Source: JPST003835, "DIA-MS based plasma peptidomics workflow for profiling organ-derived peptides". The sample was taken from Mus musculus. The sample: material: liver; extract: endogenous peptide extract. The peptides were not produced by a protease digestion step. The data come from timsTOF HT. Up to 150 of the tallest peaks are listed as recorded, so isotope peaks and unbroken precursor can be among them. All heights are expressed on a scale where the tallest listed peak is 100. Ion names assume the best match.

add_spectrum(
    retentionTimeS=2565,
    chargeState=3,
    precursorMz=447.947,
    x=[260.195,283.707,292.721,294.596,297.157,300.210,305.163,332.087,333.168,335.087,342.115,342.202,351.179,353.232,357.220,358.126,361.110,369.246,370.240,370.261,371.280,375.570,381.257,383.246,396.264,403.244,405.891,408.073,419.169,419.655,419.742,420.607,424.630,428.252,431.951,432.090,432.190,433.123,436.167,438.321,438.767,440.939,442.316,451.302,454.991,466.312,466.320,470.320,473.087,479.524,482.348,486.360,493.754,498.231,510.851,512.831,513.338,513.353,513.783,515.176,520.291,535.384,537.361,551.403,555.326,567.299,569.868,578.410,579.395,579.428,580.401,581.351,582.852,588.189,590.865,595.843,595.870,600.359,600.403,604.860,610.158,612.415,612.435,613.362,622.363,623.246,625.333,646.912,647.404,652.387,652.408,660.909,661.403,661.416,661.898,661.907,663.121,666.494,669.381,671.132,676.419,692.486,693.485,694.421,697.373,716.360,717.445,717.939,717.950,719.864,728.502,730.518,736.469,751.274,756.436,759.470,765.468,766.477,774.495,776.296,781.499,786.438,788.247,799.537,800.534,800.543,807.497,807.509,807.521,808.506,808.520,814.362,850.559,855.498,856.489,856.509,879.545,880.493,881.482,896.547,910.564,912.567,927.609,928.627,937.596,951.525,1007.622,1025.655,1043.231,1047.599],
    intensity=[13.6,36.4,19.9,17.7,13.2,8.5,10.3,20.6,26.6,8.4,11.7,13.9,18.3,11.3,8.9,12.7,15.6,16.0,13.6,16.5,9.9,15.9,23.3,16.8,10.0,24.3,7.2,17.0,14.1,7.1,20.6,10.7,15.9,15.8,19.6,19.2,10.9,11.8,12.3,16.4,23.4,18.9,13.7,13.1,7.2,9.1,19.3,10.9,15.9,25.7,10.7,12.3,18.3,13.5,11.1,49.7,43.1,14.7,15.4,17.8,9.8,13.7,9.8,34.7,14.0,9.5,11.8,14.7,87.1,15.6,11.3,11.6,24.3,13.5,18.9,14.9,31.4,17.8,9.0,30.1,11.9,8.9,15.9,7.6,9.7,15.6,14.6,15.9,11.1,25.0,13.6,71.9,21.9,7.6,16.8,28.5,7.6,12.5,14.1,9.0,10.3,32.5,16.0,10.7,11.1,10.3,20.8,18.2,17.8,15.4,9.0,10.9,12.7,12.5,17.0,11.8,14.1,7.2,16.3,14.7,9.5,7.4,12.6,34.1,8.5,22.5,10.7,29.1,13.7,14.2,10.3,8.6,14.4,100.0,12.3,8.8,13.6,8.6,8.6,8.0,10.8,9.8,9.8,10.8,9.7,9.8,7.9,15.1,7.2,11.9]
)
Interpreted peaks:
* 260.20 = y2
* 419.74 = b8-17^2+
* 428.25 = b8^2+
* 512.83 = y9^2+
* 728.50 = y6
* 799.54 = y7
* 800.53 = y7 isotope
* 800.54 = y7 isotope
* 855.50 = b8
* 910.56 = y8-17
* 927.61 = y8
* 951.53 = b9-18
* 1007.62 = y9-17
Top candidate: GFIPQALKNLLK
Posterior probability: 0.80
Runners-up: none
Measured neutral mass: 1340.819 Da